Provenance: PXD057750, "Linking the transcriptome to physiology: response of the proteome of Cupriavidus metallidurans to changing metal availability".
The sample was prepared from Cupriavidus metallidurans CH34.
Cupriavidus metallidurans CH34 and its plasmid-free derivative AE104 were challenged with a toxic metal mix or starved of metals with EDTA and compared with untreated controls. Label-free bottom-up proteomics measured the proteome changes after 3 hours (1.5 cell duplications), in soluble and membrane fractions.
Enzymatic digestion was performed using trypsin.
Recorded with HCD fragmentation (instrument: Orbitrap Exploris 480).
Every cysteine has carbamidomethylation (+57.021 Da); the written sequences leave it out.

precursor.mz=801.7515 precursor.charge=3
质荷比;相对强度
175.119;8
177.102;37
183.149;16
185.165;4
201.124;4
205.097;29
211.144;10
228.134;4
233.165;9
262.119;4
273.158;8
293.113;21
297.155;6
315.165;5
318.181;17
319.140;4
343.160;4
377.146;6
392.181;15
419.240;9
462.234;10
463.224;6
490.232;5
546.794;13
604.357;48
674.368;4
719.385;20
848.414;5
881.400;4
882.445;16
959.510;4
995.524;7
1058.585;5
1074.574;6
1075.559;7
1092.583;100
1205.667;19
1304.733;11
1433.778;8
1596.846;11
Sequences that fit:
- GFIFGDGIYEVIPLYN[Deamidated]GKPFR - almost certain
Mods: deamidation on N16
Elemental formula: C117H167N25O30
Calculated mass: 2402.2311 Da
Mass error: +0.7 ppm
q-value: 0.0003
From protein: D-amino-acid transaminase, aminotransferase class IV ( D-alanine transaminase) (dat, Q1LL48)
Protein's organism: Cupriavidus metallidurans
Annotated peaks: 1092.583 y9, 604.357 y5, 177.102 a2, 205.097 b2, 293.113 internal YE, 719.385 y6, 1205.667 y10, 318.181 b3, 882.445 y7, 183.149 internal IP-CO, 392.181 internal YEV, 546.794 y9²⁺, 1304.733 y11, 1596.846 y13, 211.144 internal IP, 419.240 y3, 175.119 y1, 1433.778 y12, 995.524 y8, 1075.559 y9-NH3, 377.146 internal FGDG, 343.160 internal GDGI